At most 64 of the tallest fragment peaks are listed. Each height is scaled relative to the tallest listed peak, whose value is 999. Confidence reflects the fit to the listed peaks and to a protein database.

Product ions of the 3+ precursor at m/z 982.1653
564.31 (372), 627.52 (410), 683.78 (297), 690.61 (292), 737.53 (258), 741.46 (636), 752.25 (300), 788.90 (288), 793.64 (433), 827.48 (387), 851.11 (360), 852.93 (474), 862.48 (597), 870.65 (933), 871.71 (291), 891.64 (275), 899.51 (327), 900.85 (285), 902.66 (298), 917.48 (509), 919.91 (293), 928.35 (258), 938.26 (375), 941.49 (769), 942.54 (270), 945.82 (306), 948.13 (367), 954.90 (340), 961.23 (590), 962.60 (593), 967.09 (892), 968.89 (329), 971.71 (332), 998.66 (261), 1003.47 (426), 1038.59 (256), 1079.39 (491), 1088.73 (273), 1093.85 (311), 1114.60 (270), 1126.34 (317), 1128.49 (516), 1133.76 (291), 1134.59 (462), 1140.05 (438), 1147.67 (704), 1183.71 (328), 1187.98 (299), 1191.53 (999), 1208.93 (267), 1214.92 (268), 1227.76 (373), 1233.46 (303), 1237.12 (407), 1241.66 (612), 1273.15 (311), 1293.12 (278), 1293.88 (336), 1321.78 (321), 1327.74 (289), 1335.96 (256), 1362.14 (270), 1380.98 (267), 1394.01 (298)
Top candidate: ASELYSPLSGEVTEINEALAENPGLVNK
Confidence: very likely, 90%
Other contenders: none found
Molecular formula: C128H206N32O47; Error: +0.9 ppm; Matched intensity: 28%; Cleavages seen: 11 of 27; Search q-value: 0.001; Specificity: one end was not made by the enzyme
Peak labels:
1191.53,y23²⁺
870.65,y8
941.49,y9
1147.67,y22²⁺
741.46,y7
1134.59,b11
627.52,y6
564.31,b5
1233.46,b12
1394.01,y26²⁺
871.71,y8 13C
788.90,b15²⁺
1293.12,b25²⁺
942.54,y9 13C

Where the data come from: Species sampled: Homo sapiens. Sample details: material: neurons. The proteins were cleaved with trypsin. How were the spectra acquired? On LTQ Orbitrap Velos, using CID. Fragment tolerance: 0.5 m/z.